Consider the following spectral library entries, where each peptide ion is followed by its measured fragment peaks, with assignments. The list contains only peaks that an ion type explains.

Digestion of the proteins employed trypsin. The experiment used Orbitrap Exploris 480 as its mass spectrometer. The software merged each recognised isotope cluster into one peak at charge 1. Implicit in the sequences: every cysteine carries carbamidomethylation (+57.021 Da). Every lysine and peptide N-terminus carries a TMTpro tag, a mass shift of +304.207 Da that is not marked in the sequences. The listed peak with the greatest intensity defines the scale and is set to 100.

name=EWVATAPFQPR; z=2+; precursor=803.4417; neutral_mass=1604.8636
#m/z	Relative intensity	annotation
158.09	3	y1-17
159.09	2	immonium W
175.12	5	y1
255.14	12	y2-17
272.17	12	y2
305.21	5	cleaved tag
373.19	11	int PFQ
406.26	6	a1
434.26	27	b1
592.34	4	a2
620.33	16	b2
627.32	7	y5-17
644.35	13	y5
691.41	4	a3
715.38	8	y6
719.40	13	b3
790.44	13	b4
816.43	8	y7
873.47	3	b5-18
887.47	21	y8
891.49	10	b5
944.51	8	b6-18
962.52	11	b6
986.54	18	y9
1172.61	35	y10
1605.86	100	parent
Est. probability: 99%